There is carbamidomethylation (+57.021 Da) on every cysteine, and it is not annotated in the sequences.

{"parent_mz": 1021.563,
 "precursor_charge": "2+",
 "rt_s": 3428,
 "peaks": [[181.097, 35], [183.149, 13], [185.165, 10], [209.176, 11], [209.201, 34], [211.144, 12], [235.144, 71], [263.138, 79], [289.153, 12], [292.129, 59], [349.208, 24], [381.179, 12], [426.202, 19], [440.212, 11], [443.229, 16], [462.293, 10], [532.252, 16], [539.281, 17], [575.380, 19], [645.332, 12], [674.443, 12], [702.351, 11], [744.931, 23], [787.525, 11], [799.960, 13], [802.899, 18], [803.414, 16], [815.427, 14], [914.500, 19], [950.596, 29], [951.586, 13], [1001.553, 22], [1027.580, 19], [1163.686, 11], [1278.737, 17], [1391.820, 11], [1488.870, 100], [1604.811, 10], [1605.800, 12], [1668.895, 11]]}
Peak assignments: 1488.870 [y13], 263.138 [b2], 235.144 [a2], 292.129 [internal YQ], 950.596 [y8], 349.208 [y3], 744.931 [y13²⁺], 426.202 [b3], 575.380 [y5], 1278.737 [y11], 539.281 [internal PLDNV], 799.960 [y14-H2O²⁺], 183.149 [internal PL-CO], 211.144 [internal PL], 674.443 [y6], 440.212 [internal PLDN], 1391.820 [y12], 1163.686 [y10], 787.525 [y7], 462.293 [y4]
Candidate: YVYQPLDNVYLVLITTK, probability 0.99
Formula: C98H152N20O27
Calculated monoisotopic mass: 2041.1136 Da
Share of listed intensity explained: 64%
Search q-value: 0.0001
Precursor neutral mass: 2041.111 Da
Order not fixed by the main ion series: Y1-V2, N8-V9, T15-K17

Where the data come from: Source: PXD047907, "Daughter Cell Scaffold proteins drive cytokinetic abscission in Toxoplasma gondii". The sample is from Toxoplasma gondii GT1. Sample details: material: tachyzoites. The digest was prepared with trypsin. MS/MS acquired on Q Exactive.